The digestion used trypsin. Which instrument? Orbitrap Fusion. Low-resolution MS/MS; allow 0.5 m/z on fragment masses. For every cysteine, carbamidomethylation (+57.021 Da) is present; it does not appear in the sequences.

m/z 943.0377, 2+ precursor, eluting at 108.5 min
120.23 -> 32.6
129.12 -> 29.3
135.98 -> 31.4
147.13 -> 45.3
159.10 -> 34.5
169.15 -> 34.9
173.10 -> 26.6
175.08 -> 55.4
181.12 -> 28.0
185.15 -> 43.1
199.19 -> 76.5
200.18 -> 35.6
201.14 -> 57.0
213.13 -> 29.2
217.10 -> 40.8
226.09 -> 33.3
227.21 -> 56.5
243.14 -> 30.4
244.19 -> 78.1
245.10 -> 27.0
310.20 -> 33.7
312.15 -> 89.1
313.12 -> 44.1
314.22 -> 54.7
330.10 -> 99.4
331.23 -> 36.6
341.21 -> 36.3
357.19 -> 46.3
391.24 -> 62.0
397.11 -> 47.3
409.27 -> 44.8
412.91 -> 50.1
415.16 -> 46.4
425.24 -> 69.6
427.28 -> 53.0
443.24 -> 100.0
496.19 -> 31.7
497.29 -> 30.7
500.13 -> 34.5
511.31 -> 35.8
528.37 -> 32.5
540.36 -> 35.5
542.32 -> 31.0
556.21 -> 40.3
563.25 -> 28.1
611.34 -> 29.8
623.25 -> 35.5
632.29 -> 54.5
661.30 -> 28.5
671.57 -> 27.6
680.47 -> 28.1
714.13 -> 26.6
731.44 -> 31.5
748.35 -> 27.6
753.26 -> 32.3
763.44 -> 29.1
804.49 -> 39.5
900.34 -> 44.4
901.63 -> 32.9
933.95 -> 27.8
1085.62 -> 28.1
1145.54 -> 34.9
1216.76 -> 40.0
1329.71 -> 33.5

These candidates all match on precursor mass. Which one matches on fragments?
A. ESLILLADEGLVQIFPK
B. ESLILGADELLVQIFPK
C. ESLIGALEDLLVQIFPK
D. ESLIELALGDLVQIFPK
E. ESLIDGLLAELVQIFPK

A, that is, ESLILLADEGLVQIFPK. Count the b and y ions that match: 13 for A, 10 for B, 9 for C, 8 for D and 8 for E.

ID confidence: almost certain
Fragment ions: 147.13 y1, 244.19 y2, 391.24 y3, 632.29 y5, 731.44 y6, 901.63 y8, 1145.54 y10, 1216.76 y11, 1329.71 y12, 217.10 b2, 330.10 b3, 443.24 b4, 556.21 b5, 129.12 y1-H2O, 312.15 b3-H2O, 425.24 b4-H2O, 528.37 a5, 933.95 precursor-H2O(2+), 120.23 immonium F